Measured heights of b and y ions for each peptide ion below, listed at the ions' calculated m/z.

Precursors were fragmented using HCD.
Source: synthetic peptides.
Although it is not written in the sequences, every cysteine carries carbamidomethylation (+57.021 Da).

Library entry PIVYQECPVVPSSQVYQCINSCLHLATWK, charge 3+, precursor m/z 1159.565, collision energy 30
147.113, 11 "y1"
211.144, 100 "b2"
310.213, 83 "b3"
333.192, 21 "y2"
434.240, 30 "y3"
473.276, 22 "b4"
505.277, 32 "y4"
601.334, 30 "b5"
618.361, 30 "y5"
730.377, 43 "b6"
751.866, 6 "y12^2"
755.420, 31 "y6"
868.504, 12 "y7"
890.408, 63 "b7"
897.427, 12 "y14^2"
987.460, 5 "b8"
1028.535, 11 "y8"
1054.506, 4 "y17^2"
1086.529, 48 "b9"
1115.567, 20 "y9"
1146.549, 46 "y19^2"
1185.597, 69 "b10"
1196.083, 12 "y20^2"
1229.609, 42 "y10"
1294.143, 18 "y22^2"
1342.694, 15 "y11"
1374.159, 6 "y23^2"
1502.709, 21 "y25^2"
1502.724, 21 "y12"
1630.783, 12 "y13"
1793.846, 15 "y14"

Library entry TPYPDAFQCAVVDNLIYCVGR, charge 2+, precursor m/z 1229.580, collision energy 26
175.119, 6 "y1"
362.171, 8 "b3"
491.239, 10 "y4"
574.251, 8 "b5"
645.288, 7 "b6"
654.303, 29 "y5"
767.387, 9 "y6"
920.415, 9 "b8"
994.514, 20 "y8"
1048.998, 100 "y18^2"
1109.541, 19 "y9"
1130.530, 59 "y19^2"
1179.056, 10 "y20^2"
1208.609, 29 "y10"
1307.678, 10 "y11"
1378.715, 12 "y12"
1538.745, 25 "y13"
1813.872, 8 "y15"

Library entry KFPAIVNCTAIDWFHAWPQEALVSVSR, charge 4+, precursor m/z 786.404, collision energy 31
175.119, 20 "y1"
262.151, 10 "y2"
274.164, 3 "y5^2"
276.171, 11 "b2"
328.710, 4 "b6^2"
361.219, 11 "y3"
385.732, 4 "b7^2"
444.261, 5 "b4"
448.251, 88 "y4"
465.747, 2 "b8^2"
516.271, 4 "b9^2"
543.301, 24 "y10^2"
547.320, 100 "y5"
551.789, 3 "b10^2"
557.345, 23 "b5"
656.413, 11 "b6"
660.404, 44 "y6"
731.441, 37 "y7"
740.389, 12 "y13^2"
758.884, 8 "b13^2"
770.456, 8 "b7"
813.923, 4 "y14^2"
828.404, 5 "b21^3"
860.484, 27 "y8"
900.948, 8 "b15^2"
930.487, 5 "b8"
936.467, 24 "b16^2"
964.476, 14 "y16^2"
988.542, 10 "y9"
1021.018, 14 "y17^2"
1029.506, 32 "b17^2"
1031.534, 9 "b9"
1056.537, 11 "y18^2"
1085.595, 32 "y10"
1102.571, 13 "b10"
1107.061, 5 "y19^2"
1142.062, 6 "b19^2"
1206.583, 7 "b20^2"
1242.102, 7 "b21^2"
1271.674, 13 "y11"
1342.711, 7 "y12"

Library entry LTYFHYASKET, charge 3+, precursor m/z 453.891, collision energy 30
120.066, 38 "y1"
215.139, 46 "b2"
249.108, 15 "y2"
331.668, 1 "b5^2"
349.671, 18 "y6^2"
377.203, 17 "y3"
378.202, 3 "b3"
418.201, 100 "y7^2"
464.235, 21 "y4"
491.735, 53 "y8^2"
492.235, 27 "b8^2"
535.272, 32 "y5"
573.267, 63 "y9^2"
623.791, 63 "y10^2"
662.330, 2 "b5"
698.336, 60 "y6"
835.394, 33 "y7"
982.463, 14 "y8"
983.462, 7 "b8"
1145.526, 1 "y9"

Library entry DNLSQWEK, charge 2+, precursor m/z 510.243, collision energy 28
147.113, 17 "y1"
230.077, 91 "b2"
276.155, 11 "y2"
343.161, 10 "b3"
395.708, 5 "y6^2"
430.193, 3 "b4"
452.730, 1 "y7^2"
462.235, 23 "y3"
558.252, 1 "b5"
590.293, 24 "y4"
677.325, 100 "y5"
744.331, 1 "b6"
790.409, 49 "y6"
873.374, 1 "b7"
904.452, 1 "y7"

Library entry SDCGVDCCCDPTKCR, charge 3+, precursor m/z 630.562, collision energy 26
175.119, 2 "y1"
203.066, 14 "b2"
331.176, 5 "y5^2"
335.150, 3 "y2"
363.097, 10 "b3"
420.118, 5 "b4"
468.705, 1 "y7^2"
519.187, 6 "b5"
548.720, 7 "y8^2"
628.736, 23 "y9^2"
661.345, 13 "y5"
686.249, 85 "y10^2"
735.783, 26 "y11^2"
764.294, 100 "y12^2"
776.372, 1 "y6"
844.309, 51 "y13^2"
901.823, 4 "y14^2"
936.403, 1 "y7"
1096.433, 2 "y8"